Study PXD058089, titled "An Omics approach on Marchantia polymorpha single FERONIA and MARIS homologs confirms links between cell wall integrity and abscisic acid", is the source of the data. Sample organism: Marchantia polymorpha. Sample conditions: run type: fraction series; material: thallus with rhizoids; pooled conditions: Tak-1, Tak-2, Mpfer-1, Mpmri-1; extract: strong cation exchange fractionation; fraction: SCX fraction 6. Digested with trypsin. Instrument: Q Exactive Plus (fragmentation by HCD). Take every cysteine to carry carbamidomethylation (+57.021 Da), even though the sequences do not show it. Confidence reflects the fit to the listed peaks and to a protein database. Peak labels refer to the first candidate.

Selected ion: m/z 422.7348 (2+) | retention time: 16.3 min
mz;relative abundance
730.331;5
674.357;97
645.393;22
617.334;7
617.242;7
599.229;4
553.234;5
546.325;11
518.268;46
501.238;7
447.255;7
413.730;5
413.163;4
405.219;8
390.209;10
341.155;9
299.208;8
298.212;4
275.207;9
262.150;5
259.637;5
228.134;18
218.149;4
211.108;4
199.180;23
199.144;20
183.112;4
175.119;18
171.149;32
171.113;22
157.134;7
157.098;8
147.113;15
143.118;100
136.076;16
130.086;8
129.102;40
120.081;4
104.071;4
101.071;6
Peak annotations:
m/z 101.07: imm. Q
m/z 129.10: internal GV-CO
m/z 143.12: a2
m/z 157.10: internal GV
m/z 171.11: b2
m/z 175.12: y1
m/z 228.13: b3
m/z 259.64: y4++
m/z 262.15: y2
m/z 390.21: y3
m/z 413.73: p-H2O++
m/z 501.24: y4-NH3
m/z 518.27: y4
m/z 617.33: y5
m/z 674.36: y6
Likeliest peptide: GIGVQQSR - almost certain
Modifications: none
Calculated mass: 843.4563 Da
Share of listed intensity explained: 62%
From protein: Cyclin-dependent kinases regulatory subunit (AXG93_2930s1030, A0A176VQB5)
Organism: Marchantia polymorpha